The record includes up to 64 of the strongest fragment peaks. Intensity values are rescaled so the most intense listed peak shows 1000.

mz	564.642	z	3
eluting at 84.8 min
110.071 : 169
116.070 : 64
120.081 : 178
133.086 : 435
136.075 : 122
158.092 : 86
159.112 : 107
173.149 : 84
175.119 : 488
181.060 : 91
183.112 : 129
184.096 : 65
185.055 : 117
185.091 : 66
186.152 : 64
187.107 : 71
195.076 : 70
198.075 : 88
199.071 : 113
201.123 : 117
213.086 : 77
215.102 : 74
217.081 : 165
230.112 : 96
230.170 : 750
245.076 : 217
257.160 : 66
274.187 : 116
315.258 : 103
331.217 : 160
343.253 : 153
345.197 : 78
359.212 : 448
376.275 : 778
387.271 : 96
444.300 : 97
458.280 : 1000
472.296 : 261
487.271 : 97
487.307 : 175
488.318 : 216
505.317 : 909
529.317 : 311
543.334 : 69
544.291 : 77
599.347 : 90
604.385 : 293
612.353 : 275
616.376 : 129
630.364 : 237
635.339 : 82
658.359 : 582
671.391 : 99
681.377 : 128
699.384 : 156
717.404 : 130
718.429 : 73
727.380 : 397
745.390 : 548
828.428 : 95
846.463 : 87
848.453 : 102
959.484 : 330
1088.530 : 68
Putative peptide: [TMT6plex]-EIGQ[Deamidated]SVDEVEK[TMT6plex]
How sure: very high
Chemical formula: C67[13C]8H124N14[15N]2O27
Calculated monoisotopic mass: 1690.9031 Da
Intensity explained: 54%
Bond coverage: 10 of 10
Protein: Spectrin beta chain, non-erythrocytic 1 (SPTBN1, Q01082)
Position in protein: 2044-2054
Organism: Homo sapiens
Observed mass: 1690.904 Da
Order taken from the database: none
Interpreted peaks: int. SV-28 = 159.11, int. SV = 187.11, int. Q[Deamidated]S-18 = 199.07, int. VD = 215.10, int. Q[Deamidated]S = 217.08, intact tag = 230.17, int. DE = 245.08, a1 = 331.22, b1 = 359.21, y1 = 376.28, a2 = 444.30, b2 = 472.30, y2-18 = 487.31, y2 = 505.32, b3 = 529.32, y3 = 604.39, a4 = 630.36, b4 = 658.36, b5-18 = 727.38, b5 = 745.39, y5 = 848.45, b7 = 959.48, b8 = 1088.53

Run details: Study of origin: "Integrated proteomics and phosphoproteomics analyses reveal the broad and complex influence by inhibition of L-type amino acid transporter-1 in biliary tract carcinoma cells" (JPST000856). organism=Homo sapiens. Sample conditions: strain: HuCCT1; material: biliary tract cancer cells; extract: whole proteome. The enzyme used for digestion was trypsin. Acquisition was done on Q Exactive.